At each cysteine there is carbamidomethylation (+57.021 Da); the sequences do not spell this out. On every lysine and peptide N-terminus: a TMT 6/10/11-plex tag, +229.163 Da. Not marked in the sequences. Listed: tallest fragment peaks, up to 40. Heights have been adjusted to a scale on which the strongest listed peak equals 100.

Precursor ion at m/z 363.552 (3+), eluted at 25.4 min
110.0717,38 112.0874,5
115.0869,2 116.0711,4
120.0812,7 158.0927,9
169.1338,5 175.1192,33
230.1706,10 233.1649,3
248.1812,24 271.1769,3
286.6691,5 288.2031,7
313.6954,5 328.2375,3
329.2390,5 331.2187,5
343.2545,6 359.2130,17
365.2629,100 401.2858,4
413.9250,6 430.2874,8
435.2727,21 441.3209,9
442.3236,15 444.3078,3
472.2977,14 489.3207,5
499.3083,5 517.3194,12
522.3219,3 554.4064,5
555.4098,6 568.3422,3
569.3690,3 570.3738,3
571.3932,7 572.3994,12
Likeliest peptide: LSSHFIR
Confidence: very strong, 99%
Next best: none close
Mods: only the fixed ones
Calculated mass: 1087.6341 Da
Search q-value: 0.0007
Residues whose order the peaks leave open: none
Fragment matches: 110.0717 immonium H, 112.0874 immonium R-NH3, 120.0812 immonium F, 158.0927 y1-NH3+, 175.1192 y1+, 230.1706 whole tag, 271.1769 y2-NH3+, 286.6691 y4++, 288.2031 y2+, 343.2545 b1+, 430.2874 b2+, 435.2727 y3+, 489.3207 a3+, 499.3083 b3-H2O+, 517.3194 b3+

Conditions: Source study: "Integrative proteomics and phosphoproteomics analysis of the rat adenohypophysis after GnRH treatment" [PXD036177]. Species of origin: Rattus norvegicus. The sample: material: adenohypophysis; multiplexed conditions: negative control and GnRH (gonadorelin) treated. Peptides were produced with trypsin as the protease. Instrument: Q Exactive HF, HCD.